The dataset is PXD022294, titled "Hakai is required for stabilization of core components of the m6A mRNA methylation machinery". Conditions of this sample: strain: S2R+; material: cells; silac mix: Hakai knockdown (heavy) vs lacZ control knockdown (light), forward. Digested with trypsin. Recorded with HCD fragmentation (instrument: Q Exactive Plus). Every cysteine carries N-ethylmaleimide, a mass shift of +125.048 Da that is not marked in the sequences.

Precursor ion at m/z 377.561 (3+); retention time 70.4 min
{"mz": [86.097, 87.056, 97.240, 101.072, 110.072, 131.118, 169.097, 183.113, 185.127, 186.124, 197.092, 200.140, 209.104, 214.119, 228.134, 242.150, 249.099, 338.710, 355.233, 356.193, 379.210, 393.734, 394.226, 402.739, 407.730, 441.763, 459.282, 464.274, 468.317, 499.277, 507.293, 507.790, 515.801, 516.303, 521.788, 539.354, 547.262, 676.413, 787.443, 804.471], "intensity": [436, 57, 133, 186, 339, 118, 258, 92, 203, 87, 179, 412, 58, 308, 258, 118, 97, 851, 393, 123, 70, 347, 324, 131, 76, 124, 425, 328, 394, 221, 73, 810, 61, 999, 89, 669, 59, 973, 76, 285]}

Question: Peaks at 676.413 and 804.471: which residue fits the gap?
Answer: Gap of 128.058 observed, consistent with residue mass 128.059 for glutamine (Q).

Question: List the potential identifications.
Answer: VNLQHALGLR[+10.0083]
Conf.: 0.99

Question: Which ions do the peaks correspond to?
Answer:
86.097 → L/I immonium
87.056 → N immonium
101.072 → Q immonium
110.072 → H immonium
185.127 → y1
186.124 → a2
197.092 → b2-NH3
200.140 → int NL-CO
209.104 → int HA
214.119 → b2
228.134 → int NL
242.150 → int LQ
338.710 → y6++
355.233 → y3
356.193 → int NLQ
379.210 → int LQH
394.226 → y7-NH3++
402.739 → y7++
459.282 → y8++
468.317 → y4
507.790 → y9-NH3++
516.303 → y9++
539.354 → y5
676.413 → y6
787.443 → y7-NH3
804.471 → y7

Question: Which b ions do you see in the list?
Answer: b2.